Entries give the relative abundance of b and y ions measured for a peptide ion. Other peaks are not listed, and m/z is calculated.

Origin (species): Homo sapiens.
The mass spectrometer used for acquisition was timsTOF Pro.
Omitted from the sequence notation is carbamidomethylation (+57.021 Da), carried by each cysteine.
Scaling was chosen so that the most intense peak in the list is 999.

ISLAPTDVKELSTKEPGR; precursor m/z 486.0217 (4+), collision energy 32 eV
232.140 619 y2
329.193 668 y3
458.236 654 y4
572.820 500 y10^2
586.331 626 y5
678.374 450 b13^2
679.867 999 y12^2
687.378 591 y6
730.391 851 y13^2
774.410 739 y7
778.918 689 y14^2
887.495 148 y8
1016.537 352 y9
1144.632 289 y10
1167.662 63 b11
1355.742 70 b13

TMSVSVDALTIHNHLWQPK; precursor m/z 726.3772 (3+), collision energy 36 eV
320.127 911 b3
558.303 604 y4
879.968 999 y15^2
929.502 746 y16^2
973.018 702 y17^2
1273.680 395 y10

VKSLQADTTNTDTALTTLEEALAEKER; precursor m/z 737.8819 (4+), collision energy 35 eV
556.345 484 b5
561.299 471 y4
594.317 936 y10^2
632.336 782 y5
637.815 604 b12^2
644.841 840 y11^2
695.365 681 y12^2
723.857 961 b14^2
742.409 585 b7
745.420 490 y6
751.907 458 y13^2
787.425 763 y14^2
816.457 121 y7
837.949 484 y15^2
895.463 999 y16^2
944.505 516 b9
945.500 668 y8
945.986 554 y17^2
1003.008 280 y18^2
1074.543 407 y9
1187.627 153 y10

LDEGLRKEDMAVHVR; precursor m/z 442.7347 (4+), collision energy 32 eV
274.187 586 y2
411.246 605 y3
510.315 845 y4
581.352 788 y5
705.885 999 y12^2
712.392 480 y6
827.419 586 y7

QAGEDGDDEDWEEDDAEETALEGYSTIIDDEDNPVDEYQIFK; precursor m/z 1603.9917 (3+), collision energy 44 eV
407.265 875 y3
535.324 733 y4
673.242 885 b7
698.387 457 y5
827.430 599 y6
942.457 685 y7
1071.000 476 y18^2
1181.042 105 y20^2
1218.418 200 b11
1245.563 323 y21^2
1302.105 86 y22^2
1337.624 999 y23^2
1388.148 647 y24^2
1591.530 228 b14

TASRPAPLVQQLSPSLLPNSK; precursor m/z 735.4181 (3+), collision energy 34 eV
397.730 443 b8^2
428.250 999 y8^2
445.241 448 y4
447.264 366 b9^2
511.293 355 b10^2
558.325 613 y5
575.322 546 b11^2
584.315 278 b6
631.864 324 b12^2
656.367 577 y12^2
671.409 324 y6
758.441 288 y7
794.452 376 b8
855.493 695 y8
893.520 309 b9
942.525 397 y9
1021.579 355 b10
1029.571 711 b20^2
1055.609 345 y10
1149.637 335 b11
1183.668 314 y11
1262.722 283 b12
1349.754 175 b13